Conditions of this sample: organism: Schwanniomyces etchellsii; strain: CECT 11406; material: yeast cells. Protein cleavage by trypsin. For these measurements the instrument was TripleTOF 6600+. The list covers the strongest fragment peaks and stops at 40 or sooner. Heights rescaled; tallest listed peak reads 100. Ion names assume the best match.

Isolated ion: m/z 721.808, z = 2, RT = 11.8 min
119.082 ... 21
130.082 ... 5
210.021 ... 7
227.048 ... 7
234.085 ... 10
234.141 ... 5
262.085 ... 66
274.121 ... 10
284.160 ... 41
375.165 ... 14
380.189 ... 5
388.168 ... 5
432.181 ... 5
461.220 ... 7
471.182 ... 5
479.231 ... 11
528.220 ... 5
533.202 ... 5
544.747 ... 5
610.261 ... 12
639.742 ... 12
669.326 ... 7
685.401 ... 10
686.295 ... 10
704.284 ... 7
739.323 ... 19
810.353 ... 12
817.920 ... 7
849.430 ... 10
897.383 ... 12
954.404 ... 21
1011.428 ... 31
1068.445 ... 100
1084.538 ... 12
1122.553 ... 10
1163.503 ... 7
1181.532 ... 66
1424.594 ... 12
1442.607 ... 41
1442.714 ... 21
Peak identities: 234.141 -> y2 | 479.231 -> y4 | 610.261 -> y5 | 739.323 -> y6 | 810.353 -> y7 | 897.383 -> y8 | 954.404 -> y9 | 1011.428 -> y10 | 1068.445 -> y11 | 1181.532 -> y12 | 262.085 -> b2 | 375.165 -> b3 | 461.220 -> y4-H2O | 1163.503 -> y12-H2O | 528.220 -> b6-H2O | 686.295 -> b8-H2O | 1442.607 -> parent | 274.121 -> internal C[Carbamidomethyl]L | 388.168 -> internal C[Carbamidomethyl]LGG
Peptide call: TC[Carbamidomethyl]LGGGSAEMNMSK [0.99]
PTMs: carbamidomethylation on C2; Backbone bonds with an ion: 10 of 13; Order taken from the database: T1-C2, N11-M12, S13-K14